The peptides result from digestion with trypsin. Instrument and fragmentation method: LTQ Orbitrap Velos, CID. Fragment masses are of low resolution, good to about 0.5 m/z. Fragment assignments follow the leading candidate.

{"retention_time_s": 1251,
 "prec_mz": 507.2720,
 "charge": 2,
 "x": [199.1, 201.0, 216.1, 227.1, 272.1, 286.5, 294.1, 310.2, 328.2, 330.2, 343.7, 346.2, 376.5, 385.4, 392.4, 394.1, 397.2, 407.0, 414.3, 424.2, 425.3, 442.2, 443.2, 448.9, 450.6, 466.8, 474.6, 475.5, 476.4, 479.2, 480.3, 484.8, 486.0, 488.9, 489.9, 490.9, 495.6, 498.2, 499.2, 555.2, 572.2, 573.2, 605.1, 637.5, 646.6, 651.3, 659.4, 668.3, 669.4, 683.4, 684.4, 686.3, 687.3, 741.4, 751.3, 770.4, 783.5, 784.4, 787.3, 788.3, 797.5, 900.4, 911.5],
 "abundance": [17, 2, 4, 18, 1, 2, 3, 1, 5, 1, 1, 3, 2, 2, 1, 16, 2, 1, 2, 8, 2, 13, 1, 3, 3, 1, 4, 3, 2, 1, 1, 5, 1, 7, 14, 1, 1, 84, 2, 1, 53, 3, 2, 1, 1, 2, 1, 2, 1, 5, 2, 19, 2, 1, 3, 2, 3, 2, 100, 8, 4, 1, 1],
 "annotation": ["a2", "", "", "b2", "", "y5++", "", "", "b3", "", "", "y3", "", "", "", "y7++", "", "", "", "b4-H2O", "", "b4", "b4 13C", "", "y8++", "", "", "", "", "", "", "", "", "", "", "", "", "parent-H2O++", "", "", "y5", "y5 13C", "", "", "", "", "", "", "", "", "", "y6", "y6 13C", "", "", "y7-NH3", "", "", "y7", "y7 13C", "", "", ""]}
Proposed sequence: IITNPEGNR
Probability correct: 99%
Could also be: n/a
Mods: none
Theoretical neutral mass: 1012.5302 Da
Intensity explained: 77%
Bonds covered: 5 of 8
Order not shown by the fragments: P5-E6, G7-R9